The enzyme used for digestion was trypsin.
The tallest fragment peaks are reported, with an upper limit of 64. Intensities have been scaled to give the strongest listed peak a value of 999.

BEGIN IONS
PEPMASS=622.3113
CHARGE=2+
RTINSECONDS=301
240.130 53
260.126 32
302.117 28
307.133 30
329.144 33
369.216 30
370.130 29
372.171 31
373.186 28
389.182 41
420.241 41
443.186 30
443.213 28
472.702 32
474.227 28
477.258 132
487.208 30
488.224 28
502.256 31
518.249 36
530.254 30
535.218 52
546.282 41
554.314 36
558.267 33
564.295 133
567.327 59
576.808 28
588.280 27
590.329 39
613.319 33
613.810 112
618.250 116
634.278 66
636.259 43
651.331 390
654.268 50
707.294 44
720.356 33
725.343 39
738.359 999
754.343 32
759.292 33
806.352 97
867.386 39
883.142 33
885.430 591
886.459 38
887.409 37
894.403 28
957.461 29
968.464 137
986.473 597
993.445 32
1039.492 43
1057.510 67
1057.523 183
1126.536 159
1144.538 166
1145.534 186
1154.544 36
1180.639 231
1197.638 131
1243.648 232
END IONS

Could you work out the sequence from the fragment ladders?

The precursor ion (m/z 622.3113, charge 2+) has a neutral mass of 1242.608 Da.

y series, C-terminal end first, starting from the mass of water plus a proton (19.018):
y(n) 420.241: +401.223 = an unassigned stretch
y(n) 477.258: +57.017 = G
y(n) 564.295: +87.037 = S
y(n) 651.331: +87.036 = S
y(n) 738.359: +87.028 = S
y(n) 885.430: +147.071 = F
y(n) 986.473: +101.043 = T
y(n) 1057.510: +71.037 = A
y(n) 1144.538: +87.028 = S
What is left from the last y ion to MH+: 99.08 = V

Putting the steps together: VSATFSSSG<gap 401.223>. This is not a full sequence.

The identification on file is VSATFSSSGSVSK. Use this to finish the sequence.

401.223 Da is SVSK, whose residues add up to 401.227.
Calculated mass 1242.609 Da; observed 1242.608 Da.

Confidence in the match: 0.99
Fragment matches:
240.130 b3-H2O
420.241 y4
443.213 y9++
477.258 y5
546.282 y6-H2O
564.295 y6
651.331 y7
720.356 y8-H2O
738.359 y8
806.352 b9-H2O
885.430 y9
968.464 y10-H2O
986.473 y10
1039.492 y11-H2O
1057.510 y11
1126.536 y12-H2O
1144.538 y12
1145.534 y12 isotope